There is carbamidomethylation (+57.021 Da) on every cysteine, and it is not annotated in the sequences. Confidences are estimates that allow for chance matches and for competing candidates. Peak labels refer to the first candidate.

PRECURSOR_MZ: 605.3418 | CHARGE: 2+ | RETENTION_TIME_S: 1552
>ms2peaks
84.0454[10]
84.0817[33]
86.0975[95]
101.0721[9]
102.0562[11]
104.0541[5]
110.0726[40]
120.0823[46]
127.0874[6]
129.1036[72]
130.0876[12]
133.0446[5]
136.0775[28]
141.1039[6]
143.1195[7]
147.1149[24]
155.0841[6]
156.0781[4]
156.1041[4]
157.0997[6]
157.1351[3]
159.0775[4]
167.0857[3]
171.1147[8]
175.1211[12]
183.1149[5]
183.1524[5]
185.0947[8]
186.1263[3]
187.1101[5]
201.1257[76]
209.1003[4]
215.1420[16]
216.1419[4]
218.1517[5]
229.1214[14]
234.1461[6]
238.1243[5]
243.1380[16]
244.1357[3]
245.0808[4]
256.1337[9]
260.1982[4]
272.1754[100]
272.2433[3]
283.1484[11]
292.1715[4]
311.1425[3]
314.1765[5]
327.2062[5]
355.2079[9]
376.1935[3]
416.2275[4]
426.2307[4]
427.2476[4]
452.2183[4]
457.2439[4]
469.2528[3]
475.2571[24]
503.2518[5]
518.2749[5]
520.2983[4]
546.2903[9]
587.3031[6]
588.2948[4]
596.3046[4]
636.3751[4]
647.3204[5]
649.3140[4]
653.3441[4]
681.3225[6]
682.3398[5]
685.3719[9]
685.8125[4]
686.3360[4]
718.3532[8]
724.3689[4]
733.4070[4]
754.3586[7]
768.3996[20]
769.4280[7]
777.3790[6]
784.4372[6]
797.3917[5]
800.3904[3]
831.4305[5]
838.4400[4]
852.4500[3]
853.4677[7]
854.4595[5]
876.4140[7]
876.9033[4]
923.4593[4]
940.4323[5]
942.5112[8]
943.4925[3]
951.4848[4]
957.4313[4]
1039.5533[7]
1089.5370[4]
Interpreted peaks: 175.12 = y1, 272.18 = y2, 685.37 = y6, 784.44 = y7, 942.51 = y9, 1039.55 = y10, 171.11 = b2, 838.44 = y8-NH3, 143.12 = a2, 256.13 = int. APS, 327.21 = int. VNL, 86.10 = immonium L/I
Top candidate: VAPSAVNLADPR 0.98
Elemental formula: C52H88N16O17
Calculated mass: 1208.6513 Da
Error: +14.6 ppm
Matched intensity: 25%
Backbone bonds with an ion: 6 of 11
Source protein: Serine/arginine repetitive matrix protein 2 (SRRM2, Q9UQ35)
Position in protein: 2277-2288
Species: Homo sapiens
Termini: one end was not made by the enzyme
Order not fixed by the main ion series: V1-A2, S4-A5, N7-D10

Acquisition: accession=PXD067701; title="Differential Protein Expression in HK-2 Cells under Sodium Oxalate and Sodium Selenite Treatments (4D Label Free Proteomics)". In terms of species, the sample is from Homo sapiens. Recorded for this sample: strain: HK-2; material: cells. The peptides come from proteins digested with trypsin. For these measurements the instrument was Q Exactive and fragmentation was done by HCD.